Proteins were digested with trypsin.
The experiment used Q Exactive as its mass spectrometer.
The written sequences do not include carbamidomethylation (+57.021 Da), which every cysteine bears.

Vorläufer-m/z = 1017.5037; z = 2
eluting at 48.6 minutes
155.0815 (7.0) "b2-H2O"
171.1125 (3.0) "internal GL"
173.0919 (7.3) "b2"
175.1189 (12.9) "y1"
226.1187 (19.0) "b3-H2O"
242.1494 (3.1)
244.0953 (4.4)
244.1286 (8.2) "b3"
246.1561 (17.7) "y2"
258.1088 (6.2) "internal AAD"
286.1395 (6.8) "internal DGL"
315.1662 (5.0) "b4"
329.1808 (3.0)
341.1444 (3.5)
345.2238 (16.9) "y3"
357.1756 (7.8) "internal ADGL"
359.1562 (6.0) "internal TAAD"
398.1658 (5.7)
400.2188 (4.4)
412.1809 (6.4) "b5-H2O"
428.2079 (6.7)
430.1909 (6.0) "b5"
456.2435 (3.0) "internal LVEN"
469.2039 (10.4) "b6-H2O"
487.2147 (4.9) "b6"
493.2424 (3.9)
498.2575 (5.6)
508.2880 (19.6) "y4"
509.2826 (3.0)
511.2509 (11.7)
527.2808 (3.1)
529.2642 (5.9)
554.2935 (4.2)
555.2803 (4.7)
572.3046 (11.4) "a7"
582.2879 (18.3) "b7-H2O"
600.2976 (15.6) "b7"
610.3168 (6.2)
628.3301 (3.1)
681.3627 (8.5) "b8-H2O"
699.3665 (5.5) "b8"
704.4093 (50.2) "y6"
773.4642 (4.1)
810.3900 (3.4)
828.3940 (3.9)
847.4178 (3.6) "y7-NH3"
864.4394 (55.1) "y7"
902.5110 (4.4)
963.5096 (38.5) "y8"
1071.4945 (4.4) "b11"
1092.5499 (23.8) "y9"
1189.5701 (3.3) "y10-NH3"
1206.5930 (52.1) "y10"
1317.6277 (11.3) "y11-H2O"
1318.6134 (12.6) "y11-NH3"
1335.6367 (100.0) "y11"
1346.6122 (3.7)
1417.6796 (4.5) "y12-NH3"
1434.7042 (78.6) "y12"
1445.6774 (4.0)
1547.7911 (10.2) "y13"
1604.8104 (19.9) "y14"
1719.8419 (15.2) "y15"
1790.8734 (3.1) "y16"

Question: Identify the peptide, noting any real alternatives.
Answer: ATAADGLVENEVCPVYVAR
Confidence: 99%

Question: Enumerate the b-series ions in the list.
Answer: b2, b3, b4, b5, b6, b7, b8 and b11.